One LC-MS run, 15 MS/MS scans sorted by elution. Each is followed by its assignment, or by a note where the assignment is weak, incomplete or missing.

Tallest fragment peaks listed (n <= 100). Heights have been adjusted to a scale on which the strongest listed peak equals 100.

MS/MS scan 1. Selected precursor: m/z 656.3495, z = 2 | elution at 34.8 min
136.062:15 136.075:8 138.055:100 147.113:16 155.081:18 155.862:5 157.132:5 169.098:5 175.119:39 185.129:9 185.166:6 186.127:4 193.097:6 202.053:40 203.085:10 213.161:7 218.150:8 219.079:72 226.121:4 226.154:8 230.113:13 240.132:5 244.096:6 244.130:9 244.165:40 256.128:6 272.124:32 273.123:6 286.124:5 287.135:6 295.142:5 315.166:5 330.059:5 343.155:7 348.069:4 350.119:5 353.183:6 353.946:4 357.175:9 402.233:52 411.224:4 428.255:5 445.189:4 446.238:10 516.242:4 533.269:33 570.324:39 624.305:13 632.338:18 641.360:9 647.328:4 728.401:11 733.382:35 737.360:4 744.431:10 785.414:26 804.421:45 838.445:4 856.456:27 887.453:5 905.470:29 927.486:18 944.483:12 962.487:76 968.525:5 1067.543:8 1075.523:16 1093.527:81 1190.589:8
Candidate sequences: {"GDVLAAGSAPAP[+15.9949]AAK": "70%", "another sequence or form": "30%"}
Measured neutral mass: 1310.684 Da
Fragment annotation:
147.113: y1
218.150: y2
402.233: y4
570.324: y6
641.360: y7
728.401: y8
785.414: y9
856.456: y10
927.486: y11
272.124: b3
838.445: y10-H2O
244.130: a3
256.128: internal-SAP
287.135: internal-AAGS
353.183: internal-APAP[+15.9949]

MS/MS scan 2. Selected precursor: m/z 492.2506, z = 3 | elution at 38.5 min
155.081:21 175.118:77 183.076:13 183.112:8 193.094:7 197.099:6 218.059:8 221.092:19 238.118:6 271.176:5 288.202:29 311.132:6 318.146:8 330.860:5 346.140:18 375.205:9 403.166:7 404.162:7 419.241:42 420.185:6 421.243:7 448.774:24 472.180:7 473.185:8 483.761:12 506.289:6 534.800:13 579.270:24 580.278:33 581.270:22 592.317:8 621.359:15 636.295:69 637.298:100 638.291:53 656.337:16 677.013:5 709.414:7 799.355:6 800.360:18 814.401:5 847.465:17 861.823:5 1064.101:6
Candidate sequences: {"YGADGN[+0.9840]GLANRPIR": "98%"}
Molecular formula: C62H99N21O21; Theoretical neutral mass: 1473.7324 Da; Mass error: -1.7 ppm; Backbone bonds with an ion: 8 of 13; Species: Cupriavidus metallidurans; Measured neutral mass: 1473.730 Da; Order not fixed by the main ion series: G7-P12
Fragment annotation:
175.118: y1
288.202: y2
448.774: y8 2+
506.289: y9 2+
534.800: y10 2+
592.317: y11 2+
656.337: y13 2+
221.092: b2
271.176: y2-NH3
709.414: y6-NH3
193.094: a2

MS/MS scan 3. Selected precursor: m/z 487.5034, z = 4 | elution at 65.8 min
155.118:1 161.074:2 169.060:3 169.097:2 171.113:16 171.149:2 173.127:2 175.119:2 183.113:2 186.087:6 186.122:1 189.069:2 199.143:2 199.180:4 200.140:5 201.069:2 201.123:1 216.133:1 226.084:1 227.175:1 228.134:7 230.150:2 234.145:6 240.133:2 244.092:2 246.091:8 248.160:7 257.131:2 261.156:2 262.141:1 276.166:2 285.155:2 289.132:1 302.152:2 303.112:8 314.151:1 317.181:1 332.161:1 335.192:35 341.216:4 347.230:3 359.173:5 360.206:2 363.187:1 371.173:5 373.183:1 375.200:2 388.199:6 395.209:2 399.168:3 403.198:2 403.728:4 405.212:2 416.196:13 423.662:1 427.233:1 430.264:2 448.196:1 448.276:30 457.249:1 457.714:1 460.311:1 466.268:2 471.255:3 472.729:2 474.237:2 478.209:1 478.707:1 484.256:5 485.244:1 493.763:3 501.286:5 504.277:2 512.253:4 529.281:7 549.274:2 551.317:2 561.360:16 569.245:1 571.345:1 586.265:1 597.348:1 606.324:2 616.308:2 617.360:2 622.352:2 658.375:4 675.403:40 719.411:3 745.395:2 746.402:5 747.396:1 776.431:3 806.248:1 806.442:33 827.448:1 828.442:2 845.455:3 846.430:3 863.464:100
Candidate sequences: {"K[+57.0215]RDPNGPFQMPAYAAVK": "35%", "another sequence or form": "65%"}
Measured neutral mass: 1945.984 Da
Fragment annotation:
551.317: y5
276.166: y5 2+
622.352: y6
719.411: y7
360.206: y7 2+
457.249: b3
363.187: b6 2+
485.244: b8 2+
549.274: b9 2+
403.198: b7-NH3 2+

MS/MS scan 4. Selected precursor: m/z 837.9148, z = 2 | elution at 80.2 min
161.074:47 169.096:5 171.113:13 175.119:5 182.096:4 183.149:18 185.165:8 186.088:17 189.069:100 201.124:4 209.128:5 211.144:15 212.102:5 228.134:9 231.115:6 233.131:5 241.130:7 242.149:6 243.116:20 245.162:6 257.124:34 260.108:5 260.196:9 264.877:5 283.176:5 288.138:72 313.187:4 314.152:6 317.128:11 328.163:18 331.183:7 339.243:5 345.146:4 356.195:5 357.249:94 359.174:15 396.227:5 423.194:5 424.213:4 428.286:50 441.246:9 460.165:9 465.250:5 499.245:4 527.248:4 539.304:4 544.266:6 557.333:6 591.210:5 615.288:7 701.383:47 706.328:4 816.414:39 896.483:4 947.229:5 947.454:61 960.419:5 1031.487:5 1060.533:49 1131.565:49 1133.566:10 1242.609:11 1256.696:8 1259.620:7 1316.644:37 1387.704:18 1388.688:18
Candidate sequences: {"GMVAGQALMN[+0.9840]GSEAPIK": "99%"}
Molecular formula: C70H119N19O24S2; Theoretical neutral mass: 1673.8117 Da; Mass error: +2.0 ppm; Backbone bonds with an ion: 13 of 16; Species: Cupriavidus metallidurans; Measured neutral mass: 1673.815 Da; Order not fixed by the main ion series: G1-M2, G11-S12, I16-K17
Fragment annotation:
260.196: y2
357.249: y3
428.286: y4
557.333: y5
701.383: y7
816.414: y8
947.454: y9
1060.533: y10
1131.565: y11
1259.620: y12
1316.644: y13
1387.704: y14
189.069: b2
288.138: b3
359.174: b4
615.288: b7
1242.609: y12-NH3
161.074: a2
169.096: internal-AP
171.113: internal-VA
183.149: internal-PI-CO
186.088: internal-GQ
211.144: internal-PI
228.134: internal-VAG
231.115: internal-MV
257.124: internal-AGQ
313.187: internal-QAL
328.163: internal-AGQA
356.195: internal-VAGQ

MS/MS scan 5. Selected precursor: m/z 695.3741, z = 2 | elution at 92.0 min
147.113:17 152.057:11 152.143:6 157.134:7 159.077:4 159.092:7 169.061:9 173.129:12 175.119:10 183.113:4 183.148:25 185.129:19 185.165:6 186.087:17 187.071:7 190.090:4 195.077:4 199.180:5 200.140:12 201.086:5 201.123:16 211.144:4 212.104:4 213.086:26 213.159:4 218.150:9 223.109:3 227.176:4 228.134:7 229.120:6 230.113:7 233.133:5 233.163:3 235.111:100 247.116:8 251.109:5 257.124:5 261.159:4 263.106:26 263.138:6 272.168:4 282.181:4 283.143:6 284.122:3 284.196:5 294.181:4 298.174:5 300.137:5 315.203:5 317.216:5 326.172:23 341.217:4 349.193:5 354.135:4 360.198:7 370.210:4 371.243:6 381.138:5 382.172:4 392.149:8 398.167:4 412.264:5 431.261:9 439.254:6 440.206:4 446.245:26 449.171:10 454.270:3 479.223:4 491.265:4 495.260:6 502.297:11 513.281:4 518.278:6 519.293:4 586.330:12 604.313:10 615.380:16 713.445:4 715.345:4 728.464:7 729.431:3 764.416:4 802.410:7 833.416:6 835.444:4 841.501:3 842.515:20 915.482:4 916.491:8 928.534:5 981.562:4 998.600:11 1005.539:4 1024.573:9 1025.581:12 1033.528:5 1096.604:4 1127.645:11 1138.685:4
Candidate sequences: {"M[+31.9898]VEGVNILANAVK": "80%", "another sequence or form": "20%"}
Measured neutral mass: 1388.734 Da
Fragment annotation:
147.113: y1
317.216: y3
431.261: y4
502.297: y5
615.380: y6
728.464: y7
842.515: y8
998.600: y10
1127.645: y11
263.106: b2
392.149: b3
449.171: b4
981.562: y10-NH3
235.111: a2
257.124: internal-ANA
341.217: internal-NIL
370.210: internal-LANA

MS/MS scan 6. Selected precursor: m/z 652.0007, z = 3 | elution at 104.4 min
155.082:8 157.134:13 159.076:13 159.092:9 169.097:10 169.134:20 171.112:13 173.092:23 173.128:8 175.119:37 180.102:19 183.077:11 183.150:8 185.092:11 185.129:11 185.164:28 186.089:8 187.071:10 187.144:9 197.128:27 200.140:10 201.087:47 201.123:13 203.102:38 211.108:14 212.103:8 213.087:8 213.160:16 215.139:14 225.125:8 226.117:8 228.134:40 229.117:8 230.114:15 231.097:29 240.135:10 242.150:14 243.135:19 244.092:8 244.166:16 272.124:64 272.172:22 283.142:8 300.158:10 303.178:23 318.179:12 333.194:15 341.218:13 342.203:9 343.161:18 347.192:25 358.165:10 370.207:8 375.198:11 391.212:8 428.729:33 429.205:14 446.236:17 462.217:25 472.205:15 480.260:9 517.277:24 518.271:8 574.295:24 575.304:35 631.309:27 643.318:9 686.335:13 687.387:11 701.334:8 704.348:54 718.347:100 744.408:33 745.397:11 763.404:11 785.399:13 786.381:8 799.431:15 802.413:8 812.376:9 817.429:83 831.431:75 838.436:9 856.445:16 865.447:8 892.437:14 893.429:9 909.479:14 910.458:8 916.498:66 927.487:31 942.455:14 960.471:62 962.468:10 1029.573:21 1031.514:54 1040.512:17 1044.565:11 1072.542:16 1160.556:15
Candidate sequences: {"VPNTDN[+0.9840]LGLDAVGLGVDQR": "35%", "VPN[+0.9840]TDNLGLDAVGLGVDQR": "25%", "another sequence or form": "40%"}
Measured neutral mass: 1952.980 Da
Fragment annotation (best match):
175.119: y1
303.178: y2
517.277: y4
574.295: y5
687.387: y6
744.408: y7
197.128: b2
812.376: b8
169.134: a2

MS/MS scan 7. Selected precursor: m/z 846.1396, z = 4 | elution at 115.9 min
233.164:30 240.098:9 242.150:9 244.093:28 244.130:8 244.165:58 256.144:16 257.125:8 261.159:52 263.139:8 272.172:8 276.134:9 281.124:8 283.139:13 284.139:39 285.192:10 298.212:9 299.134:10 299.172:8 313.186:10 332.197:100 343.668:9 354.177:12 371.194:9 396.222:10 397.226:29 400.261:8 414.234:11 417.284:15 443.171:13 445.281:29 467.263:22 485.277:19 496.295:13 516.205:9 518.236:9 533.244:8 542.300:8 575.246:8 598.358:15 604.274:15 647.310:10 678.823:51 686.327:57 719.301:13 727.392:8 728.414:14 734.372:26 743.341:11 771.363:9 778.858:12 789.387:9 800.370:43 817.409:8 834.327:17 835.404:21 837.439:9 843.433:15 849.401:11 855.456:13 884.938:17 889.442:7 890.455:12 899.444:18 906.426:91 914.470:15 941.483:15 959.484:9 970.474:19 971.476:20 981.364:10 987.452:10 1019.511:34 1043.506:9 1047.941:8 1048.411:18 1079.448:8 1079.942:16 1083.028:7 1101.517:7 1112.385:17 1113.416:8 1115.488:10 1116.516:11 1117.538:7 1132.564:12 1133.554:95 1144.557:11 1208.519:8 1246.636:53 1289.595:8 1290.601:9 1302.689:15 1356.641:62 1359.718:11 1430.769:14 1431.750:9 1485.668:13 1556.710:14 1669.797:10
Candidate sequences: {"AGALTAIEQINAAGGAN[+0.9840]GNKFEAVMM[+15.9949]DDAC[+57.0215]EPK": "70%", "AGALTAIEQINAAGGANGN[+0.9840]KFEAVMM[+15.9949]DDAC[+57.0215]EPK": "15%", "another sequence or form": "15%"}
Species: Cupriavidus metallidurans; Measured neutral mass: 3380.529 Da
Fragment annotation (best match):
244.165: y2
604.274: y5
719.301: y6
834.327: y7
981.364: y8
1079.448: y20 2+
313.186: b4
414.234: b5
598.358: b7
727.392: b8
855.456: b9
1048.411: y9-CH4SO
396.222: b5-H2O
467.263: b6-H2O
837.439: b9-H2O
285.192: a4
1079.942: y20 2+ isotope

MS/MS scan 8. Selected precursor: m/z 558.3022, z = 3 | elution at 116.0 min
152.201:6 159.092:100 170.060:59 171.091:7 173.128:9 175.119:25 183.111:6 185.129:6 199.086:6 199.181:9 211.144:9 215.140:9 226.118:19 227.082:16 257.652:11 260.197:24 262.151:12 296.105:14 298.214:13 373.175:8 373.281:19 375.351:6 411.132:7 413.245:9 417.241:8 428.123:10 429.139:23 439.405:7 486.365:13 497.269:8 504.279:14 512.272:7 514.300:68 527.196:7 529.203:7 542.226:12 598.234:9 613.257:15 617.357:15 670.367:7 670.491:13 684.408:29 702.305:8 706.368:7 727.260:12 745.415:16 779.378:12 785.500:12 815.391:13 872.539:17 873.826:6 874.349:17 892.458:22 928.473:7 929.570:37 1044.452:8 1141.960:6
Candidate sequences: {"KGNTGEN[+0.9840]LLQLLESR": "40%", "KGN[+0.9840]TGENLLQLLESR": "35%", "another sequence or form": "25%"}
Same sequence; the site is what is uncertain.
Measured neutral mass: 1671.885 Da
Fragment annotation (best match):
175.119: y1
262.151: y2
504.279: y4
617.357: y5
745.415: y6
702.305: b7
815.391: b8
928.473: b9
706.368: b13 2+

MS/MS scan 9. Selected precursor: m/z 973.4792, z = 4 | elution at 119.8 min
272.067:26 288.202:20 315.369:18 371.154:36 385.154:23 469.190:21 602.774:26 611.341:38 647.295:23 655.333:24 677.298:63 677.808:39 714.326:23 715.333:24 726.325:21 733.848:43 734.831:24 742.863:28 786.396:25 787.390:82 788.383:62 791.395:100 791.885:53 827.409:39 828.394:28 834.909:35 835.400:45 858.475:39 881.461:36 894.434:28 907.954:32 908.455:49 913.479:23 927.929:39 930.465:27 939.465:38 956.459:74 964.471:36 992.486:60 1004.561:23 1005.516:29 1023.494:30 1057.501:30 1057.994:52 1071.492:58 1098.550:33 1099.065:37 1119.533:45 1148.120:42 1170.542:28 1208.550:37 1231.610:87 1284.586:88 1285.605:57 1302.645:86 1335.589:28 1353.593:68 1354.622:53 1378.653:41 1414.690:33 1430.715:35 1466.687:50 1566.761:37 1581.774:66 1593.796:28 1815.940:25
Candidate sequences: {"ALIDW[+15.9949]HAAEGTDGIVIVGTTGESPTVNVDEHC[+57.0215]ELIR": "30%", "another sequence or form": "70%"}
Measured neutral mass: 3889.888 Da
Fragment annotation:
288.202: y2
827.409: y6
956.459: y7
1071.492: y8
1170.542: y9
1284.586: y10
742.863: y12 2+
1581.774: y13
791.395: y13 2+
834.909: y14 2+
927.929: y16 2+
1057.501: y19 2+
894.434: b8
1023.494: b9
1353.593: b13
677.298: b13 2+
1466.687: b14
733.848: b14 2+
1335.589: b13-H2O
371.154: internal-GESP

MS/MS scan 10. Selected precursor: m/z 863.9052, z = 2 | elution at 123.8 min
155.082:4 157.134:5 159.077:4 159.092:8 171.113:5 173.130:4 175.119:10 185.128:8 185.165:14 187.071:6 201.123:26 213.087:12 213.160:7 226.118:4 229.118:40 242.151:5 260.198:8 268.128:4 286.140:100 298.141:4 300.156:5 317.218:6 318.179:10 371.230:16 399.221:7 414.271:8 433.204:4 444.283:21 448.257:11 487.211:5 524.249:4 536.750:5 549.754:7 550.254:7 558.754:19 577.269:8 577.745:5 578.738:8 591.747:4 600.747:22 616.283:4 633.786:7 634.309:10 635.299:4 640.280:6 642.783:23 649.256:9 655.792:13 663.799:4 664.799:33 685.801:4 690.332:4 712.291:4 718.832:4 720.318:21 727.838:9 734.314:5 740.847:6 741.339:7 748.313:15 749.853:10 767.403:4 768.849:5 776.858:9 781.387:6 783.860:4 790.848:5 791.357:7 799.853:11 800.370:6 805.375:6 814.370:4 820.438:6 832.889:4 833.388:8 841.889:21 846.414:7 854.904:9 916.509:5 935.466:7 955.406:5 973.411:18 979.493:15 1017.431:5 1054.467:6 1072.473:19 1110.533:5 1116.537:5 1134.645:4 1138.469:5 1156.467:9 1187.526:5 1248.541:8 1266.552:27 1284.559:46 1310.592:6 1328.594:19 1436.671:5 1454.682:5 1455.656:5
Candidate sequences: {"VEGLPDVPTFGEMGLK and a calcium ion in place of two protons (+37.947 Da), position not fixed by the fragments": "90%"}
Species: Cupriavidus metallidurans; Measured neutral mass: 1725.796 Da
Fragment annotation:
260.198: y2
317.218: y3
448.257: y4
781.387: y7
979.493: y9
616.283: y11 2+
1328.594: y12
664.799: y12 2+
749.853: y14 2+
814.370: y15 2+
229.118: b2
286.140: b3
399.221: b4
649.256: b6
748.313: b7
433.204: y8-NH3 2+
1310.592: y12-H2O
655.792: y12-H2O 2+
740.847: y14-H2O 2+
741.339: y14-NH3 2+
805.375: y15-H2O 2+
268.128: b3-H2O
201.123: a2
371.230: a4
854.904: precursor-H2O 2+
300.156: internal-EGL

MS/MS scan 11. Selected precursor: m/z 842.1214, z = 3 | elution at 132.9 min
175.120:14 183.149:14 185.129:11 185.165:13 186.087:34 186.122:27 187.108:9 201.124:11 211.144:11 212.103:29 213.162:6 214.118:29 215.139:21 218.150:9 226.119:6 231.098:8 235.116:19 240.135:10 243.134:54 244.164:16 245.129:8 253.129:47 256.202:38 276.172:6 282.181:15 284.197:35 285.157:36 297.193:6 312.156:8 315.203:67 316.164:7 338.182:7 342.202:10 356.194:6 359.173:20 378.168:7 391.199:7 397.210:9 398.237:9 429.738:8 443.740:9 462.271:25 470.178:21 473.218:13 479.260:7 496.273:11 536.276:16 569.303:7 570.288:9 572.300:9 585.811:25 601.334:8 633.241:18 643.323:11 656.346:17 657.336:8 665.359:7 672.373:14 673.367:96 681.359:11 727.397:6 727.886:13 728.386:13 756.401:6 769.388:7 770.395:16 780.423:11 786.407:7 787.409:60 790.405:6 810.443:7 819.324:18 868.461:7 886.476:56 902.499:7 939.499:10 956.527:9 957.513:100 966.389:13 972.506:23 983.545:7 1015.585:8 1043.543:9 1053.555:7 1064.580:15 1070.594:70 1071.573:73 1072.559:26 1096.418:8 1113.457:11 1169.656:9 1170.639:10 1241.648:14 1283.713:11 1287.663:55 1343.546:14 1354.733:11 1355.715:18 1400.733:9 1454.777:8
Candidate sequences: {"DFKPIANVAN[+0.9840]VANVIAVNPNFPAK": "98%"}
Molecular formula: C116H182N30O33; Theoretical neutral mass: 2523.3486 Da; Mass error: -2.4 ppm; Backbone bonds with an ion: 17 of 23; Species: Cupriavidus metallidurans; Measured neutral mass: 2523.342 Da; Order not fixed by the main ion series: D1-K3, P4-I5, V8-A9, P19-N20, A23-K24
Fragment annotation:
218.150: y2
315.203: y3
462.271: y4
673.367: y6
787.409: y7
886.476: y8
443.740: y8 2+
957.513: y9
479.260: y9 2+
1070.594: y10
1169.656: y11
1283.713: y12
1354.733: y13
727.397: y14 2+
391.199: b3
601.334: b5
672.373: b6
786.407: b7
956.527: b9
536.276: b10 2+
585.811: b11 2+
1241.648: b12
1355.715: b13
1454.777: b14
727.886: b14 2+
201.124: y2-NH3
297.193: y3-H2O
656.346: y6-NH3
770.395: y7-NH3
769.388: b7-NH3
868.461: b8-NH3
939.499: b9-NH3
1053.555: b10-H2O
183.149: internal-PI-CO
185.129: internal-IA
185.165: internal-VI-CO
186.087: internal-AN
186.122: internal-NV-CO
211.144: internal-PI
212.103: internal-NP
213.162: internal-VI
214.118: internal-NV
245.129: internal-FP
276.172: internal-FK
282.181: internal-PIA
284.197: internal-VIA
285.157: internal-ANV
316.164: internal-FPA
356.194: internal-ANVA
359.173: internal-PNF
398.237: internal-IANV
728.386: b14 2+ isotope

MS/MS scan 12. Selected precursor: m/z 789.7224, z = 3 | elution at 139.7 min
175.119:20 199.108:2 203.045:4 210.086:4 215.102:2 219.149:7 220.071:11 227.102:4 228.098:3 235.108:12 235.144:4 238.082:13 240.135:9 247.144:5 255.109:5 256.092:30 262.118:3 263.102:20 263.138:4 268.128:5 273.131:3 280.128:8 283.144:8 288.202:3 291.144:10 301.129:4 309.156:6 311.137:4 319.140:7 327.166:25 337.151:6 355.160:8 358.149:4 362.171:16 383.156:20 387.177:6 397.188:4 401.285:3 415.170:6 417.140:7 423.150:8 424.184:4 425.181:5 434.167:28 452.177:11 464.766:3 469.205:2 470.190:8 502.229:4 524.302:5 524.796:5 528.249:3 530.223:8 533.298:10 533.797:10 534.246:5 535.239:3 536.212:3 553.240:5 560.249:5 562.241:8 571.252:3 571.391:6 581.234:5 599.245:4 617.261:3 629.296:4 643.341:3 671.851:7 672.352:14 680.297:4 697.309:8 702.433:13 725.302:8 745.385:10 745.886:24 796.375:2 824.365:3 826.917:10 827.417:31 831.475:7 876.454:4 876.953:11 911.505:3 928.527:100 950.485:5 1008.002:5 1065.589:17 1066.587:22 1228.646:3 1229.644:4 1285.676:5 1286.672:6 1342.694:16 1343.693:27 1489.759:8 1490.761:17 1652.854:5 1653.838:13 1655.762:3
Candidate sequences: {"S[-18.0106]QGVDFVYFGGYHPEMGLLLR": "70%", "SQGVD[-18.0106]FVYFGGYHPEMGLLLR": "15%", "another sequence or form": "15%"}
Same sequence; the site is what is uncertain.
Species: Cupriavidus metallidurans; Measured neutral mass: 2366.145 Da
Fragment annotation (best match):
175.119: y1
288.202: y2
401.285: y3
571.391: y5
702.433: y6
831.475: y7
928.527: y8
464.766: y8 2+
1065.589: y9
533.298: y9 2+
1228.646: y10
1285.676: y11
643.341: y11 2+
1342.694: y12
671.851: y12 2+
1489.759: y13
745.385: y13 2+
826.917: y14 2+
876.454: y15 2+
255.109: b3
469.205: b5
911.505: y8-NH3
238.082: b3-NH3
337.151: b4-NH3
452.177: b5-NH3
599.245: b6-NH3
824.365: b15-H2O 2+
262.118: internal-FGG
358.149: internal-GYH
362.171: internal-VDF
415.170: internal-GGYH
425.181: internal-YFGG
528.249: internal-PEMGL
533.797: y9 2+ isotope
1066.587: y9 isotope
1229.644: y10 isotope
1286.672: y11 isotope
1343.693: y12 isotope

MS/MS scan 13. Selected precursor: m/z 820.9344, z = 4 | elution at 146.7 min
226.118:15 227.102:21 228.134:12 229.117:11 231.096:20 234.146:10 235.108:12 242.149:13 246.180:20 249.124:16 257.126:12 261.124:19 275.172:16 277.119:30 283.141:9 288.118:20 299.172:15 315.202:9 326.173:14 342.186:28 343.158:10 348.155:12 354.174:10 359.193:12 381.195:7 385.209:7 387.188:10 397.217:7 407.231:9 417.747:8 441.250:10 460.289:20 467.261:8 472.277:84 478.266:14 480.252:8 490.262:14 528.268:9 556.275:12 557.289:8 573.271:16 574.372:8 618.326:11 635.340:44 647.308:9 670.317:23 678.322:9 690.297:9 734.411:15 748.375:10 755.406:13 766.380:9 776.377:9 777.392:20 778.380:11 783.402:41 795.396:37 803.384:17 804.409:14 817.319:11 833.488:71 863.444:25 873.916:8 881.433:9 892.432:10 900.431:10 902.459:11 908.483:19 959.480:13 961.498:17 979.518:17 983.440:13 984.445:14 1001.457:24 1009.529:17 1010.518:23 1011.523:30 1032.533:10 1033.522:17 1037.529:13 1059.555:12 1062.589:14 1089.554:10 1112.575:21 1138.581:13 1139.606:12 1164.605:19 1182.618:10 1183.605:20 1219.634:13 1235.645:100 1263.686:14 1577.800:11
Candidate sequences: {"GAGPALNDVLAGQVPIMVDNLPSSMPYIK[+57.0215]AGK": "40%", "another sequence or form": "60%"}
Measured neutral mass: 3279.708 Da
Fragment annotation:
275.172: y3
460.289: y4
833.488: y7
1138.581: y10
1235.645: y11
618.326: y11 2+
1577.800: y14
1009.529: y18 2+
1032.533: y29 3+
283.141: b4
354.174: b5
467.261: b6
795.396: b9
908.483: b10
979.518: b11
1164.605: b13
1263.686: b14
678.322: b8-H2O
777.392: b9-H2O
778.380: b9-NH3
961.498: b11-H2O
226.118: internal-AGP
242.149: internal-LAG
257.126: internal-AGQ
299.172: internal-ALN
342.186: internal-PIM
343.158: internal-LND
385.209: internal-LPSS
441.250: internal-VPIM

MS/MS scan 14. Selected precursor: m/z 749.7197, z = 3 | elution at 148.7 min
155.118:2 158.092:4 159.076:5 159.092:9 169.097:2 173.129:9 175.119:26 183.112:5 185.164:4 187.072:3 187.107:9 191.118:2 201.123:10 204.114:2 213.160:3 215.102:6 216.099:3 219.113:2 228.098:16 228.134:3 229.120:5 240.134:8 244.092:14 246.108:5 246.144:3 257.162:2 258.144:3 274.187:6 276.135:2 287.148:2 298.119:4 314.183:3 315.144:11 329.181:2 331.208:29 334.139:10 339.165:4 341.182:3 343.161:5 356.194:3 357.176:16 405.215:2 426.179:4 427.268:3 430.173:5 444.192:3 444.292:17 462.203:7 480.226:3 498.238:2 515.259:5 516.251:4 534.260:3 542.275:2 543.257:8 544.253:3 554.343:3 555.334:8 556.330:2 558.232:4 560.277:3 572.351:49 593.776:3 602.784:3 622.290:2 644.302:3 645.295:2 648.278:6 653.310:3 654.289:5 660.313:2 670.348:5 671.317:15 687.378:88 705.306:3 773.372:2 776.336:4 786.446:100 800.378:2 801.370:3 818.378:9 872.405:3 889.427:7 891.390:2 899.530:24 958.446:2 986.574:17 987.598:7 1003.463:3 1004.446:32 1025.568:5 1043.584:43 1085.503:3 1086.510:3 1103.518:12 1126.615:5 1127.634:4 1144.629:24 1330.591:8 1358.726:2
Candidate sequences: {"LN[+0.9840]QWQFADVTGSLVDQLGVR": "90%", "LNQ[+0.9840]WQFADVTGSLVDQLGVR": "5%"}
Same sequence; the site is what is uncertain.
Molecular formula: C100H155N27O32; Theoretical neutral mass: 2246.1331 Da; Mass error: +1.8 ppm; Backbone bonds with an ion: 17 of 19; Species: Cupriavidus metallidurans; Measured neutral mass: 2246.137 Da; Order not fixed by the main ion series: L1-N2, G11-S12
Fragment annotation (best match):
175.119: y1
274.187: y2
331.208: y3
444.292: y4
572.351: y5
687.378: y6
786.446: y7
899.530: y8
1043.584: y10
1144.629: y11
1358.726: y13
229.120: b2
357.176: b3
543.257: b4
671.317: b5
818.378: b6
889.427: b7
1004.446: b8
1103.518: b9
158.092: y1-NH3
257.162: y2-NH3
314.183: y3-NH3
427.268: y4-NH3
670.348: y6-NH3
1025.568: y10-H2O
1126.615: y11-H2O
339.165: b3-H2O
653.310: b5-H2O
654.289: b5-NH3
800.378: b6-H2O
1085.503: b9-H2O
201.123: a2
329.181: a3
515.259: a4
159.076: internal-TG
185.164: internal-LV-CO
187.072: internal-AD
187.107: internal-DV-CO
191.118: internal-FA-CO
213.160: internal-LV
215.102: internal-DV
216.099: internal-N[+0.9840]Q-CO
219.113: internal-FA
228.098: internal-TGS-H2O
240.134: internal-VTG-H2O
244.092: internal-N[+0.9840]Q
246.108: internal-TGS
258.144: internal-VTG
276.135: internal-QF
287.148: internal-QW-CO
315.144: internal-QW
334.139: internal-FAD
343.161: internal-VDQ
430.173: internal-N[+0.9840]QW
558.232: internal-N[+0.9840]QWQ
159.092: imm(W)
1086.510: b9-H2O isotope

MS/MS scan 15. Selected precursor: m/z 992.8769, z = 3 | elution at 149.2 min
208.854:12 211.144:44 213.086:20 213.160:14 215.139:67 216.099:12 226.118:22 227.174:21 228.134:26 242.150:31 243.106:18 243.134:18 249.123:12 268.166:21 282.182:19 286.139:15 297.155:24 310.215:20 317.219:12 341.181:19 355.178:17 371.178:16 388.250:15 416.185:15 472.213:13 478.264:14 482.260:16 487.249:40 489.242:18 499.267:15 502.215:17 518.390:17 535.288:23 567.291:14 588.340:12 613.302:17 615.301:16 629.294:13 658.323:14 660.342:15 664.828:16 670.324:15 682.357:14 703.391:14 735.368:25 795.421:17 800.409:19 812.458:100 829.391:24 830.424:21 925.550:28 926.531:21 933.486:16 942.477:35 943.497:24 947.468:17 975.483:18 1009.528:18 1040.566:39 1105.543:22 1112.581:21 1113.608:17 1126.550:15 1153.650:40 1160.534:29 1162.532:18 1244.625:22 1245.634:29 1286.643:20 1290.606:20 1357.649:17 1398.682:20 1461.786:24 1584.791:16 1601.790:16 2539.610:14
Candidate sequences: {"IAN[+0.9840]GDM[+15.9949]LGKDQPVILQLLDLPQAQAAVK": "70%", "another sequence or form": "30%"}
Measured neutral mass: 2975.609 Da
Fragment annotation:
317.219: y3
388.250: y4
812.458: y8
925.550: y9
1040.566: y10
1153.650: y11
1160.534: b11
629.294: b12 2+
735.368: b14 2+
795.421: y8-NH3
670.324: b13-NH3 2+
242.150: internal-AAV
297.155: internal-PQA
567.291: internal-PQAQAA

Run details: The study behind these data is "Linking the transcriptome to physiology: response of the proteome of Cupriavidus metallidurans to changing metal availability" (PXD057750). The sample comes from Cupriavidus metallidurans CH34. Ultrasonication, ultracentrifugation into soluble and membrane fractions, SP3 digestion with trypsin/Lys-C, C18 cleanup; 180 min nanoLC gradient, Orbitrap Exploris 480 with FAIMS, label-free. Sample conditions: medium: Tris-buffered mineral salt medium with sodium gluconate. The peptides result from digestion with trypsin. Fragmentation by HCD; spectra measured on Orbitrap Exploris 480.